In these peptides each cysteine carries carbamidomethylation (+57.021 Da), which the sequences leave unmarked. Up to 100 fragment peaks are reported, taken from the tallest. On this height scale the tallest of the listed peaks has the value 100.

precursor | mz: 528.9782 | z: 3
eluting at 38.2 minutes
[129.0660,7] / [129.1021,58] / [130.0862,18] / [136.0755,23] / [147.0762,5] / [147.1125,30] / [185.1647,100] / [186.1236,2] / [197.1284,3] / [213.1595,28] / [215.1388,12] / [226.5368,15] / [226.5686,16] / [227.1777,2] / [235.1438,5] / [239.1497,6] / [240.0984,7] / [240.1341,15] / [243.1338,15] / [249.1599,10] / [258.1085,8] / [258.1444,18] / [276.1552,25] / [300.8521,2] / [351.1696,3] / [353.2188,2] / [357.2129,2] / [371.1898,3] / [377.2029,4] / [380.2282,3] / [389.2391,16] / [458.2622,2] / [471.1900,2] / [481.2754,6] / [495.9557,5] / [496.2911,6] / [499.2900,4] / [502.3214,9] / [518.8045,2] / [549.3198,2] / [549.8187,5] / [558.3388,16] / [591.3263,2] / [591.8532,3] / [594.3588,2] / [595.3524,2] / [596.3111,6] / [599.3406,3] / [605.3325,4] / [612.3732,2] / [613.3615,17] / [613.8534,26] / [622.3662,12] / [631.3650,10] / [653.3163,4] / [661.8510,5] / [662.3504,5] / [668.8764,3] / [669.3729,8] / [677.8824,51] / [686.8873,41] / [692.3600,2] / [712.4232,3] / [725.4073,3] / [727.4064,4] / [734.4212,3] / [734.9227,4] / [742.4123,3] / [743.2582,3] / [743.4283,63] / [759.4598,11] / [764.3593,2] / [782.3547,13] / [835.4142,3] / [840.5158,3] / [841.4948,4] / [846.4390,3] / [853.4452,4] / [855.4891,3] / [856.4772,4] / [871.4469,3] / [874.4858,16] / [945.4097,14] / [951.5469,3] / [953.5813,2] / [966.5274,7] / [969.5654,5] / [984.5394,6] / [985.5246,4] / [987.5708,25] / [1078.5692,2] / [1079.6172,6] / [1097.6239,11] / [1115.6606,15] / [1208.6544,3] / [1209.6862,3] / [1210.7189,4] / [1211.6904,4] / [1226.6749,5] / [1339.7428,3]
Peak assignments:
mz,ion
147.1125,y1+
276.1552,y2+
389.2391,y3+
502.3214,y4+
631.3650,y5+
759.4598,y6+
874.4858,y7+
987.5708,y8+
1115.6606,y9+
558.3388,y9++
622.3662,y10++
686.8873,y11++
458.2622,y11+++
743.4283,y12++
495.9557,y12+++
213.1595,b2+
129.1021,y1-H2O+
130.0862,y1-NH3+
258.1444,y2-H2O+
856.4772,y7-H2O+
969.5654,y8-H2O+
549.8187,y9-NH3++
613.8534,y10-NH3++
677.8824,y11-H2O++
734.4212,y12-H2O++
185.1647,a2+
215.1388,internal-LE-CO
240.0984,internal-EQ-H2O
243.1338,internal-LE
258.1085,internal-EQ
357.2129,internal-KLD
371.1898,internal-LEQ
499.2900,internal-LEQK
496.2911,y12+++ isotope
734.9227,y12-H2O++ isotope
ID: VLEQKLDKEILEK
Probability correct: 99%
Modified residues: none; Chemical formula: C71H125N17O23; Precursor error: -0.4 ppm; Explained intensity: 67%; Bond coverage: 12 of 12; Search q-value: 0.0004; Protein: Vitamin B12-dependent ribonucleotide reductase (Ferpe_0850, H9UBS3); Species: Fervidobacterium pennivorans; Precursor neutral mass: 1583.913 Da; Residues whose order the peaks leave open: none

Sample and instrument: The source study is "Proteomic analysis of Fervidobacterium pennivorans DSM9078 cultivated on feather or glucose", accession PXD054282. The sample under study is from Fervidobacterium pennivorans DSM 9078. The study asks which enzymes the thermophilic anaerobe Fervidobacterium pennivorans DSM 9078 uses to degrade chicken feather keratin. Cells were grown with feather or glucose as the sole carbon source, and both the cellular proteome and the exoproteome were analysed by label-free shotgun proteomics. Recorded for this sample: strain: DSM 9078; genome: CP003260. Enzyme: trypsin. The mass spectrometer was Orbitrap Exploris 480.